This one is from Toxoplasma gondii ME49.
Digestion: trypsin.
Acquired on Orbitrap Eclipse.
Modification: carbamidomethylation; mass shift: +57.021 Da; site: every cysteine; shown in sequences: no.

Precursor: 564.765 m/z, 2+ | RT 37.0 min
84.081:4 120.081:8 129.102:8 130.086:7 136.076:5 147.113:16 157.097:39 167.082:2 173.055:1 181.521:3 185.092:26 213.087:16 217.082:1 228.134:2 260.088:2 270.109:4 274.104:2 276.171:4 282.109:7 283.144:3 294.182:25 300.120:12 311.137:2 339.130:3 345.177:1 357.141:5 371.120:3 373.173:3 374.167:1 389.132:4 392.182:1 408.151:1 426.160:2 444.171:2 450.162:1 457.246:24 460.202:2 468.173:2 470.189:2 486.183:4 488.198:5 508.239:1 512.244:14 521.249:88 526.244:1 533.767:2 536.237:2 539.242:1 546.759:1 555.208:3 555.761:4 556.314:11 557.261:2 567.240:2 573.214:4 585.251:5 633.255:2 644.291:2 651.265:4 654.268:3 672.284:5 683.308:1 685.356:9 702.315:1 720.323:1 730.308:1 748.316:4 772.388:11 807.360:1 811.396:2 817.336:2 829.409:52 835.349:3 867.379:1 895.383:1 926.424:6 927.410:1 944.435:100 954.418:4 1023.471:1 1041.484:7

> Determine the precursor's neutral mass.
1127.515 Da, the result of (m/z minus 1.00728) times 2.

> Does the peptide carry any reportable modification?
No, nothing to report.

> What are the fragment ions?
- 84.081: Imm-K-NH3
- 120.081: Imm-F
- 129.102: y1-H2O+
- 130.086: y1-NH3+
- 136.076: Imm-Y
- 147.113: y1+
- 157.097: a2+
- 167.082: b2-H2O+
- 173.055: DG internal
- 185.092: b2+
- 213.087: PD internal
- 217.082: SE internal
- 260.088: DGS internal
- 270.109: PDG internal
- 274.104: GSE internal
- 276.171: y2-H2O+
- 282.109: b3-H2O+
- 283.144: YF-CO internal
- 294.182: y2+
- 300.120: b3+
- 311.137: YF internal
- 339.130: b4-H2O+
- 357.141: b4+
- 373.173: GSEV internal
- 389.132: DGSE internal
- 392.182: EVY internal
- 426.160: b5-H2O+
- 444.171: b5+
- 457.246: y3+
- 486.183: PDGSE internal
- 512.244: y9-H2O++
- 521.249: y9++
- 555.208: b6-H2O+
- 555.761: prec-H2O++
- 556.314: y4+
- 573.214: b6+
- 585.251: PDGSEV internal
- 644.291: a7+
- 654.268: b7-H2O+
- 672.284: b7+
- 685.356: y5+
- 772.388: y6+
- 811.396: y7-H2O+
- 817.336: b8-H2O+
- 829.409: y7+
- 835.349: b8+
- 926.424: y8-H2O+
- 927.410: y8-NH3+
- 944.435: y8+
- 1023.471: y9-H2O+
- 1041.484: y9+

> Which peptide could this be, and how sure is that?
SPDGSEVYFK
Confidence: very strong, 99%
Could also be: none

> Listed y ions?
y1, y2, y3, y4, y5, y6, y7, y8 and y9.

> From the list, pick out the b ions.
b2, b3, b4, b5, b6, b7 and b8.